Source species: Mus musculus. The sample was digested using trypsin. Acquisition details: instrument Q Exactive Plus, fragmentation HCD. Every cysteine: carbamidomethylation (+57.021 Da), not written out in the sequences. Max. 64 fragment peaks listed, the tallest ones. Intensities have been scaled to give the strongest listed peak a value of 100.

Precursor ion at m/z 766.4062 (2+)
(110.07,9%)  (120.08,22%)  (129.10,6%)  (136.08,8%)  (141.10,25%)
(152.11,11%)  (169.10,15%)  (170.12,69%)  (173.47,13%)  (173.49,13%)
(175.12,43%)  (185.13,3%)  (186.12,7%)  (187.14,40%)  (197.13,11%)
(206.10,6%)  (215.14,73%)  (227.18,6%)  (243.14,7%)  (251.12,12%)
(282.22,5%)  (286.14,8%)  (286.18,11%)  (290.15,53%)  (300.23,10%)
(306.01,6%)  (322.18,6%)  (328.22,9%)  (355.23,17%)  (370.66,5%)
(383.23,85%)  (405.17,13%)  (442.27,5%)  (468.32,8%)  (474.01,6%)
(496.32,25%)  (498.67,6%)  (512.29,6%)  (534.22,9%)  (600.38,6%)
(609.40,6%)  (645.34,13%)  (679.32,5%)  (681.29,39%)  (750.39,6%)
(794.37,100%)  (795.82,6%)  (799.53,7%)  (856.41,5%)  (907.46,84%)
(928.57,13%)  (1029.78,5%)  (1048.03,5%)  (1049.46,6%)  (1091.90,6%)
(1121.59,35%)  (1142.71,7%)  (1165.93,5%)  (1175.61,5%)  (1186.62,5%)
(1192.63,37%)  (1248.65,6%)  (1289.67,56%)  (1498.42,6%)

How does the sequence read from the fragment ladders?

Precursor at m/z 766.4062 and 2+, hence neutral mass 1530.798 Da.

y series, C-terminal residue first, counted from water plus a proton (19.018):
y1 175.12: +156.10 = R
y2 290.15: +115.03 = D
y3 405.17: +115.02 = D
y4 534.22: +129.05 = E
y5 681.29: +147.07 = F
y6 794.37: +113.08 = L/I
y7 907.46: +113.09 = L/I
y? 1121.59: +214.13 = a gap that may be L/I + T (this step gives no order)
y? 1192.63: +71.04 = A
y? 1289.67: +97.04 = P
From the last y ion up to MH+: 242.14 = a gap that may be E + L/I, or K + N (this step gives no order)

What the steps support is [242.14]PA[214.13]LLFEDDR; they leave the rest open. L = Leu or Ile.

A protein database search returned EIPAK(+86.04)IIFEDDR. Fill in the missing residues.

The gap of 242.14 is EI, calculated 242.127.
The gap of 214.13 is K(+86.04), calculated 214.132.
Its calculated mass is 1530.793 Da, and the precursor gives 1530.798.

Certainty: highly likely
Assignments: 120.08 [imm. F] | 141.10 [internal-PA-CO] | 169.10 [internal-PA] | 175.12 [y1] | 215.14 [a2] | 227.18 [internal-II] | 243.14 [b2] | 286.18 [internal-AK(+86.04)] | 290.15 [y2] | 300.23 [internal-K(+86.04)I-CO] | 322.18 [b3-H2O] | 328.22 [internal-K(+86.04)I] | 383.23 [internal-PAK(+86.04)] | 405.17 [y3] | 496.32 [internal-IPAK(+86.04)] | 534.22 [y4] | 609.40 [internal-PAK(+86.04)II] | 645.34 [y10++] | 681.29 [y5] | 794.37 [y6] | 907.46 [y7] | 1121.59 [y8] | 1175.61 [y9-NH3] | 1192.63 [y9] | 1289.67 [y10]